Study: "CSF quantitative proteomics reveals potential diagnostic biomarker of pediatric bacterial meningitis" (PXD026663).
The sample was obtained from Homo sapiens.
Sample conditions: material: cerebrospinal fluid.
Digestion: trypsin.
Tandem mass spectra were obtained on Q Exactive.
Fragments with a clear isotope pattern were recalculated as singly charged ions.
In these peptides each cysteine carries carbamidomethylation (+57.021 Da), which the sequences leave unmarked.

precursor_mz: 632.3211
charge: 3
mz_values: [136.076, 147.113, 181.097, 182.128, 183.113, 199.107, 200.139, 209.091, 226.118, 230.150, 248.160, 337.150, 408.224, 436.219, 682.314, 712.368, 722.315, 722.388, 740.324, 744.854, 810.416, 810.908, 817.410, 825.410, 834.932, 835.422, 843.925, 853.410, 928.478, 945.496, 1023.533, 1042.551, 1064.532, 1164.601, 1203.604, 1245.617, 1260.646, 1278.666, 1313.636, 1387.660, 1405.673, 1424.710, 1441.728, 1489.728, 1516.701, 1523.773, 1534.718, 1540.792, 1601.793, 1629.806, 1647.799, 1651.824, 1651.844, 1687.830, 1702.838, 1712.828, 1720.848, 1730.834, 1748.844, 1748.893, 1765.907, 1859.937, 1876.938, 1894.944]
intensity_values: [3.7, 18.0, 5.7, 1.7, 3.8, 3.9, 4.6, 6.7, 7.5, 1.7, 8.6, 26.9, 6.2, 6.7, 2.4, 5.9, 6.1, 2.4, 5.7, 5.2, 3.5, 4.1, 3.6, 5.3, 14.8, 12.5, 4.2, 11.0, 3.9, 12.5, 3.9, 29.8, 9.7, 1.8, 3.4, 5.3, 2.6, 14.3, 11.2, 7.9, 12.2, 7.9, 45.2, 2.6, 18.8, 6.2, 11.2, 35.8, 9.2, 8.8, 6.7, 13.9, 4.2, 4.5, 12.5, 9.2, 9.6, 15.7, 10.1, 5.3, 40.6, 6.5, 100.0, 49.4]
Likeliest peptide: unidentified
Measured neutral mass: 1893.941 Da